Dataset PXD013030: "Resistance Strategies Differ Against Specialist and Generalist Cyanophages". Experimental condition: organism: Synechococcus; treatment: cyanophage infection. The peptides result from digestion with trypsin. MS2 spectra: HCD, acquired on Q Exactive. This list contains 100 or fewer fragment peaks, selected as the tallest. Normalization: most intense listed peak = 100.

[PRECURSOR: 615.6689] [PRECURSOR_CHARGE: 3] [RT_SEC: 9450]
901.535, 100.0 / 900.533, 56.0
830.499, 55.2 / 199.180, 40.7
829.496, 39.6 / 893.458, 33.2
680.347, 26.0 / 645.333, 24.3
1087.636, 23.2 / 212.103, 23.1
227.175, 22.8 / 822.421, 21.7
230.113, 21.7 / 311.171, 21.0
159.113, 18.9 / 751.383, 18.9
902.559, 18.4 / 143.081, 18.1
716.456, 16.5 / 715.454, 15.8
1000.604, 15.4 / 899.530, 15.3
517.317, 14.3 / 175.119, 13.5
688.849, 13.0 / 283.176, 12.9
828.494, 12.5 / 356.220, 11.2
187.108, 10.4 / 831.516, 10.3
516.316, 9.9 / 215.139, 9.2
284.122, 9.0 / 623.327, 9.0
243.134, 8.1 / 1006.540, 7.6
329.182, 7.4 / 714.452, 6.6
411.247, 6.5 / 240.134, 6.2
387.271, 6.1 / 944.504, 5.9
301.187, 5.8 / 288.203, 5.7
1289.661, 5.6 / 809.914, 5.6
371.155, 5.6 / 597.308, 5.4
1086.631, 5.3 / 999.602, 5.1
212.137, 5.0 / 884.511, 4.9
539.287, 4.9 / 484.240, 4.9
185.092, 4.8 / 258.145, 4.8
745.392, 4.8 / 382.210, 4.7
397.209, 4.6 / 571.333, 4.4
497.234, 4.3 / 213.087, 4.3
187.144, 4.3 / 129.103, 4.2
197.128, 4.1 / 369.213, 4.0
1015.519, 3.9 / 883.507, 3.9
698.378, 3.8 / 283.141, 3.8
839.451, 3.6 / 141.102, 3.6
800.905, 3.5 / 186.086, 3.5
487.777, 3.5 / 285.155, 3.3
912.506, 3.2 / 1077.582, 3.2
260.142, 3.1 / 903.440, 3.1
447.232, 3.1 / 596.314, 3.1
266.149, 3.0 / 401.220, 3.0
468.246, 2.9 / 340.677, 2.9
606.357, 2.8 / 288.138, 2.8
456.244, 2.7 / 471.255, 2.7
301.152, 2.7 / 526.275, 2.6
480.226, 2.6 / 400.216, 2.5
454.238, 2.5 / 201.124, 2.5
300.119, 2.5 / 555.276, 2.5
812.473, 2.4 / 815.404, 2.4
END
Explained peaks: 199.180 a2; 893.458 y9; 680.347 y6; 645.333 y13²⁺; 227.175 b2; 822.421 y8; 751.383 y7; 175.119 y1; 688.849 y14²⁺; 356.220 b3; 284.122 internal-PDA; 623.327 y5; 1006.540 y10; 411.247 y3; 1289.661 y13; 809.914 y16²⁺; 371.155 internal-SPDA; 745.392 y15²⁺; 397.209 internal-PDAI; 839.451 b8; 800.905 y16-H2O²⁺; 1077.582 y11; 447.232 y9²⁺; 468.246 internal-PDAIA; 340.677 y6²⁺; 526.275 y4; 300.119 internal-SPD
Call: LLELSPDAIAAAGPDHVR, 99%
Modified residues: none; Formula: C81H133N23O26; Calculated mass: 1843.9792 Da; Bonds covered: 14 of 17; Residues whose order the peaks leave open: P6-D7, H16-V17
Likely co-fragmented peptide: AASVANVVEVLR, charge 2, m/z 614.36; its peaks: 143.081 b2; 230.113 b3; 288.203 y2; 329.182 b4; 387.271 y3; 400.216 b5; 516.316 y4; 714.452 y6; 828.494 y7; 899.530 y8